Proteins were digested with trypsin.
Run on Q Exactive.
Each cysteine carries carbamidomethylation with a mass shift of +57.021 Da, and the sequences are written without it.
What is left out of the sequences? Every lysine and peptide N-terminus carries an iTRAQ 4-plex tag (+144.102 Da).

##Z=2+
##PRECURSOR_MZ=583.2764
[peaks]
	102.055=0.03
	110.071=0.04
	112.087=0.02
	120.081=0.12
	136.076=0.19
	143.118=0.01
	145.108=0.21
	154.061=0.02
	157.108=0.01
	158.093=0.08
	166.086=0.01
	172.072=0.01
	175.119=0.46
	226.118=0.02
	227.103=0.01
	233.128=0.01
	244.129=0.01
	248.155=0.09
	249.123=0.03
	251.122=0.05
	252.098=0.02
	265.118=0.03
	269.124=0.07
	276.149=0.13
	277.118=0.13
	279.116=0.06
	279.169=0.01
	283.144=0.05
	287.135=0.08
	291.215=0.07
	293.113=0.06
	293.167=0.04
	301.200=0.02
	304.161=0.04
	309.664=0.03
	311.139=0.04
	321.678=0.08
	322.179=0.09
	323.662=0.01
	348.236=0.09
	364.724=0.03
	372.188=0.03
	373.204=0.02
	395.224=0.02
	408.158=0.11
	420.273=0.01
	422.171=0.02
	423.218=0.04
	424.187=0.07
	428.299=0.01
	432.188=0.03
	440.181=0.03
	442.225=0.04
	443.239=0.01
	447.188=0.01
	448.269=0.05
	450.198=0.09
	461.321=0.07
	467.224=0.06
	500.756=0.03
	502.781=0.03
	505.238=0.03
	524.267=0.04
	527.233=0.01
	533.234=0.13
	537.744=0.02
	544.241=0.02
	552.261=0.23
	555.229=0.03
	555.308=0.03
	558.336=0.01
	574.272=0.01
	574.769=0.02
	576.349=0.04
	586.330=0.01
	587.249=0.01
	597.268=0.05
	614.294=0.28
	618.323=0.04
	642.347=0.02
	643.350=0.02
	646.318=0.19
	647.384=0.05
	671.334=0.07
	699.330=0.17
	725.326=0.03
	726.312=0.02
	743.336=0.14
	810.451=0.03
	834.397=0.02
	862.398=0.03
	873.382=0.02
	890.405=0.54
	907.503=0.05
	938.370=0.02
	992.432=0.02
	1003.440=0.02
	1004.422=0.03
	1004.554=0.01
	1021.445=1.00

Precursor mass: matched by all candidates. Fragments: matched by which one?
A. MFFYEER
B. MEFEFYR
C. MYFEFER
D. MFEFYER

The answer is D. Per candidate, the matched b and y ions number 7 for A, 5 for B, 5 for C and 11 for D.

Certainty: 99%
Annotated peaks:
ion	m/z
y1	175.119
y2	304.161
y3	467.224
y4	614.294
y5	743.336
y6	890.405
b1	276.149
b2	423.218
b3	552.261
b4	699.330
b5	862.398
y1-H2O	157.108
y1-NH3	158.093
y2-NH3	287.135
y3-NH3	450.198
y4-NH3	597.268
y5-H2O	725.326
y5-NH3	726.312
y6-NH3	873.382
a1	248.155
a2	395.224
a3	524.267
a4	671.334
a5	834.397
parent-H2O 2+	574.272
parent-NH3 2+	574.769
int. FE-CO	249.123
int. YE-CO	265.118
int. FE	277.118
int. FY-CO	283.144
int. YE	293.113
int. FY	311.139
int. EFY-H2O	422.171
int. FEF	424.187
int. EFY	440.181
int. FEFY	587.249
immonium E	102.055
immonium R-NH3	112.087
immonium F	120.081
immonium Y	136.076
intact tag	145.108